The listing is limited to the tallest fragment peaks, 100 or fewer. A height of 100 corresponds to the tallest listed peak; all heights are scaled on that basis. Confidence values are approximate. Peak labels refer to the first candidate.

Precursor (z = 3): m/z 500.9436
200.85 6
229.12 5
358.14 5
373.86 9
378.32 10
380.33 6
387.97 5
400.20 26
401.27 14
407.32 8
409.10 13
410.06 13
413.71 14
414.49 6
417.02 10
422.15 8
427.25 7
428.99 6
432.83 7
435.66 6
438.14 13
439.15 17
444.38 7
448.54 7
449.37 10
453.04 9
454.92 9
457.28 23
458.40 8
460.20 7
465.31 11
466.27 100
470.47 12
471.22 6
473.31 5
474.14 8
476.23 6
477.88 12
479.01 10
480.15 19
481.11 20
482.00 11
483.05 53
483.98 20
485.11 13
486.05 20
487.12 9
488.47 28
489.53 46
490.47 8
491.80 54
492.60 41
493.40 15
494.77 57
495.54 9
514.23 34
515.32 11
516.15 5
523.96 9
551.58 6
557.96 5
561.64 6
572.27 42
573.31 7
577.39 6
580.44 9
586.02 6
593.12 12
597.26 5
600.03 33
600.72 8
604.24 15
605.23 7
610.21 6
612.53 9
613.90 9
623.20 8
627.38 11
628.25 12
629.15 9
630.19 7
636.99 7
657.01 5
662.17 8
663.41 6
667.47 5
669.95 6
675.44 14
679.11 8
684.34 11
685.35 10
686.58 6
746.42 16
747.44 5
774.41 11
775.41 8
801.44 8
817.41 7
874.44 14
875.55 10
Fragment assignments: 400.20 is y3+, 514.23 is y4+, 627.38 is y5+, 684.34 is y6+, 378.32 is y7++, 413.71 is y8++, 449.37 is y9++, 580.44 is y11++, 636.99 is y12++, 229.12 is b2+, 604.24 is b5+, 675.44 is b6+, 746.42 is b7+, 373.86 is b7++, 817.41 is b8+, 409.10 is b8++, 874.44 is b9+, 494.77 is b10++, 600.03 is b12++, 515.32 is y4+ isotope, 605.23 is b5+ isotope, 747.44 is b7+ isotope, 875.55 is b9+ isotope
Candidate peptides:
- LDLYVAAAGINPQR - firm
Mods: none
Formula: C67H109N19O20
Calculated mass: 1499.8096 Da
Share of listed intensity explained: 26%
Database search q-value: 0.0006
From protein: Malic enzyme (KP509_22G025900, A0A8T2S3G5)
Protein positions: 211-224
Species: Ceratopteris richardii
Observed mass: 1499.809 Da
Residues the ladder does not order: L1-D2, Y4-V5, Q13-R14

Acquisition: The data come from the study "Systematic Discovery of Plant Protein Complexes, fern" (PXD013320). Origin (species): Ceratopteris richardii. Conditions of this sample: run type: fraction series; material: frond extract; extract: native extract, size exclusion chromatography. Digestion: trypsin. Data acquired on Orbitrap Fusion. Low-resolution MS/MS; allow 0.5 m/z on fragment masses.